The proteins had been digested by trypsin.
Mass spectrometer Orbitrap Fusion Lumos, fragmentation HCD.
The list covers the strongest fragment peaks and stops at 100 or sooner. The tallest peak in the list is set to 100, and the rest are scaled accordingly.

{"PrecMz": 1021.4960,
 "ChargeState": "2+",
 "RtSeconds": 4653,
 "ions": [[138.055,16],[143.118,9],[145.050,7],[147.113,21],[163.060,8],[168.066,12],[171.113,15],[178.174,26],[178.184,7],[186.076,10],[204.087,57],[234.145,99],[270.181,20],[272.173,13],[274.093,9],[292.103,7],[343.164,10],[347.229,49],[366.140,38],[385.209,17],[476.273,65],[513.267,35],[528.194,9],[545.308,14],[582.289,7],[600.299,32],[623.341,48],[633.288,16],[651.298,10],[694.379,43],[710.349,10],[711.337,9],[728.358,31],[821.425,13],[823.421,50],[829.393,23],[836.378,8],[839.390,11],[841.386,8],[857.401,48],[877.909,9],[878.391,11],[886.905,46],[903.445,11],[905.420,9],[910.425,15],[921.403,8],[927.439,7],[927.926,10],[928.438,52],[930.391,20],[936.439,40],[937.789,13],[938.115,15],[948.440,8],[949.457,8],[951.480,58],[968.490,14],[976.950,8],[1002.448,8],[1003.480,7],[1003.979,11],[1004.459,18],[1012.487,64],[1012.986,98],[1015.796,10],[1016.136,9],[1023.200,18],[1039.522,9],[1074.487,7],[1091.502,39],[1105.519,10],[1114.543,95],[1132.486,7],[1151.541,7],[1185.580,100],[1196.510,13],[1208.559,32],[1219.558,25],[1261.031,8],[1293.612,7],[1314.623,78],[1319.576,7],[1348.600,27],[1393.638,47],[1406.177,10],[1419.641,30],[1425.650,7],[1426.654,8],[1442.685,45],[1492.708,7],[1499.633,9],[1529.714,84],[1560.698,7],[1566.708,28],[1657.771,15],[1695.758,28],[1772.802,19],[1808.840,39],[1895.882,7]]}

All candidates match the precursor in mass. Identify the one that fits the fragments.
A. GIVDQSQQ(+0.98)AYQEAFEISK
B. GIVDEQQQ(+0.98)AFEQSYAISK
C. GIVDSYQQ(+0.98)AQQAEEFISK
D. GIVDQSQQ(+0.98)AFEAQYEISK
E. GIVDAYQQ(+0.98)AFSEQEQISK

Select A (GIVDQSQQ(+0.98)AYQEAFEISK). The b and y ions that match come to 34 for A, 14 for B, 20 for C, 26 for D and 14 for E.

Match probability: 99%
Annotated peaks: 143.118 = a2, 147.113 = y1, 171.113 = b2, 234.145 = y2, 270.181 = b3, 343.164 = internal VDQ, 347.229 = y3, 385.209 = b4, 476.273 = y4, 513.267 = b5, 582.289 = b6-H2O, 600.299 = b6, 623.341 = y5, 694.379 = y6, 710.349 = b7-H2O, 711.337 = b7-NH3, 728.358 = b7, 823.421 = y7, 829.393 = y14++, 839.390 = b8-H2O, 857.401 = b8, 878.391 = y15-NH3++, 886.905 = y15++, 910.425 = b9-H2O, 927.439 = y16-H2O++, 927.926 = y16-NH3++, 928.438 = b9, 936.439 = y16++, 951.480 = y8, 1012.487 = p-H2O++, 1012.986 = p-NH3++, 1091.502 = b10, 1114.543 = y9, 1185.580 = y10, 1219.558 = b11, 1314.623 = y11, 1348.600 = b12, 1419.641 = b13, 1425.650 = y12-NH3, 1426.654 = y12-NH3 iso1, 1442.685 = y12, 1529.714 = y13, 1566.708 = b14, 1657.771 = y14, 1695.758 = b15, 1772.802 = y15, 1808.840 = b16, 1895.882 = b17